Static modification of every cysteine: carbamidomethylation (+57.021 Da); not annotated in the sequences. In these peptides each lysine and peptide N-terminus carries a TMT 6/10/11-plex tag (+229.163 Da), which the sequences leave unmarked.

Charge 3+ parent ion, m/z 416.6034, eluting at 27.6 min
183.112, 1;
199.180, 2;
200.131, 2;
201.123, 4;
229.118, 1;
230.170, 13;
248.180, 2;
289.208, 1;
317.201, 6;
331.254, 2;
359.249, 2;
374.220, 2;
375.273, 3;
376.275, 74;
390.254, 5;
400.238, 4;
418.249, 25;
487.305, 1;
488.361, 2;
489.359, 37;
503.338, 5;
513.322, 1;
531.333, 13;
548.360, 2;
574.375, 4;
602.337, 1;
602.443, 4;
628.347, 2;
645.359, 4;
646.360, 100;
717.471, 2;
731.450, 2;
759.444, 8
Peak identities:
201.123,internal LD-28
229.118,internal LD
230.170,tag ion
289.208,a1
317.201,b1
359.249,y1-17
376.275,y1
390.254,a2
400.238,b2-18
418.249,b2
489.359,y2
503.338,a3
513.322,b3-18
531.333,b3
602.443,y3
628.347,b4-18
646.360,b4
717.471,y4
731.450,a5
759.444,b5
Call: STLDLLK
ID confidence: very high, 99%
Mods: only the fixed ones; Molecular formula: C51[13C]8H104N10[15N]2O16; Calculated monoisotopic mass: 1246.7902 Da; Precursor mass error: -1.5 ppm; Matched intensity: 92%; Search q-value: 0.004; Measured neutral mass: 1246.788 Da; Order not fixed by the main ion series: none

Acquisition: Taxon: Arabidopsis thaliana. Sample details: material: seedling. Proteolysis was carried out with trypsin. Setup: Q Exactive, HCD.